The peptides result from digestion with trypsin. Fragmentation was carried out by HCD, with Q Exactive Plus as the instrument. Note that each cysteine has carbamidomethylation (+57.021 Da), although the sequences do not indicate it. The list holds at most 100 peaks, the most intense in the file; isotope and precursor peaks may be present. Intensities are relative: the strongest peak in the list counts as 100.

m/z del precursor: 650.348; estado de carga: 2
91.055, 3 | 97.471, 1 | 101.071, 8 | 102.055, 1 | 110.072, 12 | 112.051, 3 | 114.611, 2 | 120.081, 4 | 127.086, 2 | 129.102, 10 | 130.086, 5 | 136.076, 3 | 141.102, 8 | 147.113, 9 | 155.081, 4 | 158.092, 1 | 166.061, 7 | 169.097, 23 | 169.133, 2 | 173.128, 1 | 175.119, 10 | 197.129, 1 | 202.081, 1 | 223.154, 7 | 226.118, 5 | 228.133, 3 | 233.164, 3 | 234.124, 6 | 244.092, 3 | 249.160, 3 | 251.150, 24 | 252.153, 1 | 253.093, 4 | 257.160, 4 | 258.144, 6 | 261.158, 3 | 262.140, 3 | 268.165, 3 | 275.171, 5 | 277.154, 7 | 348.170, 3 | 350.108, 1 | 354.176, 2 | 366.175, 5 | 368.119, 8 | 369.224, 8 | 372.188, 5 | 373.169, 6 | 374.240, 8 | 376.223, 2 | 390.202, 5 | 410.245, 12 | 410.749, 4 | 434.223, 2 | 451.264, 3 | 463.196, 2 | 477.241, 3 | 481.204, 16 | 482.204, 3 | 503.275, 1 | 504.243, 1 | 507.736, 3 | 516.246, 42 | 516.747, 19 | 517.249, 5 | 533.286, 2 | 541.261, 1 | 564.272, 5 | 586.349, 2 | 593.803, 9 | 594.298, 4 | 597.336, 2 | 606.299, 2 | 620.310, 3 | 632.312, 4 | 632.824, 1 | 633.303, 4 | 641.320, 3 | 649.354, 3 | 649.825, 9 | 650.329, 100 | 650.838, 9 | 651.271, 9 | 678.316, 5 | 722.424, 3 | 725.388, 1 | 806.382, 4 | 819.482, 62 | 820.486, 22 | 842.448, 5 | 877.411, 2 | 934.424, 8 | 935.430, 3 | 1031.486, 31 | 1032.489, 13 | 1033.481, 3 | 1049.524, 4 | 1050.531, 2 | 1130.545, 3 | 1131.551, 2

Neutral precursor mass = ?
1298.681 Da, obtained as 2 × (m/z − 1.00728).

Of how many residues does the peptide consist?
Number of residues: 11.

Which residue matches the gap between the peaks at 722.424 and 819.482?
The match is proline (P): gap 97.058, residue mass 97.053.

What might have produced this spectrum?
LHDDPPQKPPR, 0.90

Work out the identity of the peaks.
y7+	819.482
b2+	251.150
y7+ iso1	820.486
b4+	481.204
imm(H)	110.072
y7++	410.245
y1+	175.119
y10++	593.803
imm(Q)	101.071
internal-HDD	368.119
y3+	369.224
a2+	223.154
b3+	366.175
y7++ iso1	410.749
internal-PPQK	451.264
y6+	722.424
b4+ iso1	482.204
b4-H2O+	463.196
y1-NH3+	158.092
b2+ iso1	252.153
Probably mixed in: APVPGAQNSSQSR (2+, m/z 649.82): b2+ 169.097, b3+ 268.165, y4+ 477.241, y5+ 564.272, y6+ 678.316, y8+ 877.411, y10+ 1031.486